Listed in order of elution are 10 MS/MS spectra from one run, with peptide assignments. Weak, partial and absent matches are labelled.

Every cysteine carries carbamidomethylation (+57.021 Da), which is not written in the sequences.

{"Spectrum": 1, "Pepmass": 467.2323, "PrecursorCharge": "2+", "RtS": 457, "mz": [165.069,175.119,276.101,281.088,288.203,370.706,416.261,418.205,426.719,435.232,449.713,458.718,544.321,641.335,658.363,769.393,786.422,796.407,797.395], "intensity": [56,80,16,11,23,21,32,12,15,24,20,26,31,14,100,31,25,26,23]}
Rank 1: M[Oxidation]QNQQIR
How sure: 0.98
Intensity explained: 68%
Identified fragments:
y1	175.119
b2	276.101
y2	288.203
y3	416.261
p-CH4SO++	435.232
p-NH3++	458.718
y4	544.321
y5-NH3	641.335
y5	658.363
y6-NH3	769.393
y6	786.422

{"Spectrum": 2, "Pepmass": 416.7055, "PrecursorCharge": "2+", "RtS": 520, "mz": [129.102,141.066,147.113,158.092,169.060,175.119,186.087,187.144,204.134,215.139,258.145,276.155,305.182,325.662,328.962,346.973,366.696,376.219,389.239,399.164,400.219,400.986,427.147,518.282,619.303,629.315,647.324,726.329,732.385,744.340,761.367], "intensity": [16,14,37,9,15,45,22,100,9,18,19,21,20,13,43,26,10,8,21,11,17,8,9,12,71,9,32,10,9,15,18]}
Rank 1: ANEEIEK
How sure: 0.98
Intensity explained: 37%
Identified fragments:
y1-H2O	129.102
y1	147.113
a2	158.092
b2-NH3	169.060
b2	186.087
y2-H2O	258.145
y2	276.155
y3	389.239
b4-NH3	427.147
y4	518.282
y5-H2O	629.315
y5	647.324
y6-NH3	744.340
y6	761.367

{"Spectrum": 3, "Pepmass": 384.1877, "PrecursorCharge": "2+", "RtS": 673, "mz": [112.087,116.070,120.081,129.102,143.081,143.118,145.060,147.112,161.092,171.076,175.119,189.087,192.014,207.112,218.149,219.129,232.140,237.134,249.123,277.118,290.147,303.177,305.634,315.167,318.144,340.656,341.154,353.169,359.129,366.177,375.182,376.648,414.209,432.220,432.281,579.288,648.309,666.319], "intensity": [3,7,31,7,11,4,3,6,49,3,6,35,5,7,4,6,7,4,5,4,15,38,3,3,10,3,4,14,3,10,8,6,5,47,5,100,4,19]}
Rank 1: TSFEAGR
How sure: 0.95
Intensity explained: 77%
Identified fragments:
Imm-R-NH3	112.087
Imm-F	120.081
a2	161.092
b2-H2O	171.076
y1	175.119
b2	189.087
y2	232.140
int(FE-CO)	249.123
int(FE)	277.118
y5++	290.147
y3	303.177
b3-H2O	318.144
p-H2O++	375.182
y4-H2O	414.209
y4	432.220
y5	579.288
y6-H2O	648.309
y6	666.319

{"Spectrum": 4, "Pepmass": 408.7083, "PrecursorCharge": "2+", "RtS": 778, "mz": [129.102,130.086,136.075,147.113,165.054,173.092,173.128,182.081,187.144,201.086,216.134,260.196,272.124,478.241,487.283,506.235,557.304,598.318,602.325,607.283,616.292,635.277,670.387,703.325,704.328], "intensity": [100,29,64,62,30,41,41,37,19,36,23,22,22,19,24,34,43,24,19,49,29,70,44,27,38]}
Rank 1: no reliable match

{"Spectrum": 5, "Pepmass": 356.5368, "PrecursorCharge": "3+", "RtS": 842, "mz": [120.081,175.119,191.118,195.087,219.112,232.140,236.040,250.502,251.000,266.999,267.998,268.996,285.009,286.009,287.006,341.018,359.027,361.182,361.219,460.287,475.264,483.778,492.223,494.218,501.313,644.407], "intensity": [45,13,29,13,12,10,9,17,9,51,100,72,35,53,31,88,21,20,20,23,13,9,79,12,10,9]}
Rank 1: no peptide assigned

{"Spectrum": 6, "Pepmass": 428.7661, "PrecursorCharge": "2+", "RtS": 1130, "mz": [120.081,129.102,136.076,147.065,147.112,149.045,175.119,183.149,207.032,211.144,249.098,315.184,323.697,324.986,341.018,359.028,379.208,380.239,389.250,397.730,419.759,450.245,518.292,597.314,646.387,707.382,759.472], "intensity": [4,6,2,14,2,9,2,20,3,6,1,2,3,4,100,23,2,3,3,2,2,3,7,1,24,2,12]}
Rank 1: no confident match

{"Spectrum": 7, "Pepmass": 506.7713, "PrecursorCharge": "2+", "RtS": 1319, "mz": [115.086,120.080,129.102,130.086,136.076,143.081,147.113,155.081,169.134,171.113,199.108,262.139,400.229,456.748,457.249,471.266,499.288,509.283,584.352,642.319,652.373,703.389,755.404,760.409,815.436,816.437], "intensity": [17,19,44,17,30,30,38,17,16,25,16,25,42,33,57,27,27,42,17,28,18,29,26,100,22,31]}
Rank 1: unknown

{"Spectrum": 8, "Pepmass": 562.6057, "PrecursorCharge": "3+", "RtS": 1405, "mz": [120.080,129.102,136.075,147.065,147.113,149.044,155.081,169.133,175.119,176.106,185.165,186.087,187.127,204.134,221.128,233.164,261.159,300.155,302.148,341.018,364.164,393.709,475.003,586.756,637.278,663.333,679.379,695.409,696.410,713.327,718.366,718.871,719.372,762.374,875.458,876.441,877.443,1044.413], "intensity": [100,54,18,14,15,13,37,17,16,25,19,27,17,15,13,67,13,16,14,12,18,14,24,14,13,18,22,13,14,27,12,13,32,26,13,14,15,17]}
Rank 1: IFGPVKDYECLCGK
How sure: 0.98
Intensity explained: 46%
Identified fragments:
Imm-F	120.080
y1-H2O	129.102
Imm-Y	136.075
y1	147.113
y2	204.134
a2	233.164
b2	261.159
int(FGP)	302.148
y3	364.164
y9++	586.756
y5	637.278
y12++	713.327
y8	1044.413

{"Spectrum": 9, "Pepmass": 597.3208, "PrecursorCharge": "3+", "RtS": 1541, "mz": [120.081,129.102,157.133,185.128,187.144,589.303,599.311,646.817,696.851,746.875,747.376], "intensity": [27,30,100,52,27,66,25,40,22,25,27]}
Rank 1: AIITVDPAHYAIYSQK
How sure: 0.90
Intensity explained: 77%
Identified fragments:
y1-H2O	129.102
a2	157.133
b2	185.128
y10++	589.303
y11++	646.817
y13++	746.875
y13++ isotope	747.376

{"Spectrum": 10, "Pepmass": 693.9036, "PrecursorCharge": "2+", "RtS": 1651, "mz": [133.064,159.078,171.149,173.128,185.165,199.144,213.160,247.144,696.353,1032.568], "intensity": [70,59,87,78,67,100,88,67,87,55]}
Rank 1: VVRGRVLPM[Oxidation]TSR
How sure: 0.50
Identified fragments:
a2	171.149
b2	199.144
y9	1032.568

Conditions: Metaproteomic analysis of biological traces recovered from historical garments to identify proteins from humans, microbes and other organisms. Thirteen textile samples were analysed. The sample: material: biological traces on historical clothing; extract: SDS-PAGE single band, trypsin digest. The peptides come from proteins digested with trypsin. The mass spectrometer used for acquisition was Orbitrap Astral.